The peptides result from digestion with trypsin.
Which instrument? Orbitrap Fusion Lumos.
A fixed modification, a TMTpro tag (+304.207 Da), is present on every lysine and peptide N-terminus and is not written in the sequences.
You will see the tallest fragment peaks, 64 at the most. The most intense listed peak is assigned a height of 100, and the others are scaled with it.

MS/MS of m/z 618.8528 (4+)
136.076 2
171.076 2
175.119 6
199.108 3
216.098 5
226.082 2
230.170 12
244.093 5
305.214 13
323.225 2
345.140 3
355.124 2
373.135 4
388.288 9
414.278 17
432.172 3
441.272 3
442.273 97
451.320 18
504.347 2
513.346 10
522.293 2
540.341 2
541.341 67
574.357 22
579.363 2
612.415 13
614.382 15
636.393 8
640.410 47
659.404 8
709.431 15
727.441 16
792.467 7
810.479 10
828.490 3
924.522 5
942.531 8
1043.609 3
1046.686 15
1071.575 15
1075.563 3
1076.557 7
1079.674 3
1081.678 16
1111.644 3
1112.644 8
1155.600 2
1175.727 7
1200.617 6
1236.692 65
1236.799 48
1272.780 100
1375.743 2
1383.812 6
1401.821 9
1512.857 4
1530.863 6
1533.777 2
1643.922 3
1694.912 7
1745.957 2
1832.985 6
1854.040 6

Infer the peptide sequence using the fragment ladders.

The precursor sits at m/z 618.8528 with charge 4+, so the neutral mass is 2471.382 Da.

The y series goes from the C-terminus, and its starting value is water plus a proton (19.018):
y1 451.320: +432.302 = K(+304.21)
y2 614.382: +163.062 = Y
y3 1046.686: +432.304 = K(+304.21)
y4 1175.727: +129.041 = E
y5 1272.780: +97.053 = P
y6 1401.821: +129.041 = E
y7 1530.863: +129.042 = E
y9 1745.957: +215.094 = possibly N + T, or Q + S
y10 1832.985: +87.028 = S
From the final y ion to the full peptide (MH+): 639.40 = a gap, not read here

From a start of one proton (1.007), the b ions read from the N-terminal end:
b1 442.273: +441.266 = H with the terminal +304.21
b2 541.341: +99.068 = V
b3 640.410: +99.069 = V
b4 727.441: +87.031 = S
b5 828.490: +101.049 = T
b6 942.531: +114.041 = N
b7 1071.575: +129.044 = E
b8 1200.617: +129.042 = E

HVVSTNEEPEKYK matches; calculated mass 2471.384 Da.

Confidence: confident, 99%
Peak identities:
1272.780	y5
442.273	b1
541.341	b2
1236.692	p^2
640.410	b3
451.320	y1
414.278	a1
727.441	b4
1046.686	y3
709.431	b4-H2O
614.382	y2
1071.575	b7
612.415	a3
305.214	tag ion
810.479	b5-H2O
513.346	a2
1401.821	y6
659.404	int PEK
942.531	b6
1175.727	y4
1832.985	y10
1530.863	y7
1200.617	b8
1383.812	y6-H2O
244.093	int NE
924.522	b6-H2O
216.098	int TN
1512.857	y7-H2O
373.135	int NEE
828.490	b5
345.140	int TNE
432.172	int STNE
136.076	imm Y
226.082	int NE-H2O
355.124	int NEE-H2O
1745.957	y9
579.363	y4-H2O^2